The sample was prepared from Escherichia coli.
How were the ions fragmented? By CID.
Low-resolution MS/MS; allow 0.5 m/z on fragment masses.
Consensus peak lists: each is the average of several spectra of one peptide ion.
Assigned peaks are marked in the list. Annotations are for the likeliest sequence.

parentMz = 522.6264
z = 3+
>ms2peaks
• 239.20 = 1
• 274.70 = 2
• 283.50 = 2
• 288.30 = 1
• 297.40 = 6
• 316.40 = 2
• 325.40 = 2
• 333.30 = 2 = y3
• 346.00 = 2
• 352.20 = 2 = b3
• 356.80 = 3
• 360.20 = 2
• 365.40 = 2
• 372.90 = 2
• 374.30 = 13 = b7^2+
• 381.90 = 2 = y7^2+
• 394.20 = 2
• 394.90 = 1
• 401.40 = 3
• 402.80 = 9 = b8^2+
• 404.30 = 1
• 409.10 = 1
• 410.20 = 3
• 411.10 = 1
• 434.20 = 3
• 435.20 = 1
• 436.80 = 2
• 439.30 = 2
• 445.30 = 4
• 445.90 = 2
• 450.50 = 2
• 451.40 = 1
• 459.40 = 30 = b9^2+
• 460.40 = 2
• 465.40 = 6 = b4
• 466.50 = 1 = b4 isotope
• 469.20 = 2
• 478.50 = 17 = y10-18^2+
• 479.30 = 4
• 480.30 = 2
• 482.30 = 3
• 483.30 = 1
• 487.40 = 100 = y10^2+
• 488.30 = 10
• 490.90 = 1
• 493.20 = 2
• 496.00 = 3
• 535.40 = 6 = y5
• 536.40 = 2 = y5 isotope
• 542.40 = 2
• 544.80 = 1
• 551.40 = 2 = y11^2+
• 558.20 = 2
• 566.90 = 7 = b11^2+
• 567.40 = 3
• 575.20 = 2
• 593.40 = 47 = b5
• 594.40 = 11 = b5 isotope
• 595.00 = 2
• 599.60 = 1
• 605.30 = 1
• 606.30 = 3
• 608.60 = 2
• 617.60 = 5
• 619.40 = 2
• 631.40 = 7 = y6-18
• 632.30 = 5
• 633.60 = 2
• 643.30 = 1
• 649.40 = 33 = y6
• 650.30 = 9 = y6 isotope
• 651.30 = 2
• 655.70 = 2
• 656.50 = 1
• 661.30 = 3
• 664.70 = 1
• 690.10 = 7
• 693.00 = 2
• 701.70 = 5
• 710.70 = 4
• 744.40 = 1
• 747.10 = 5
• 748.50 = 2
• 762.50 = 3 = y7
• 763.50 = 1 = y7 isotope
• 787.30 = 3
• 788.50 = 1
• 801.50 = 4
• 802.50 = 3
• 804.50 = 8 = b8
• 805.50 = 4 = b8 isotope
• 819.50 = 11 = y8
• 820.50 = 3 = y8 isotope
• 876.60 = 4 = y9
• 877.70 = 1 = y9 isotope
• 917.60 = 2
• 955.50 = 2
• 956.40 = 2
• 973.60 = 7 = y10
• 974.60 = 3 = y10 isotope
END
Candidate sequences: {"THLLQPGGLNTTSVK": "very high"}
Cleavages seen: 10 of 14 | Residues the ladder does not order: T1-L3, S13-K15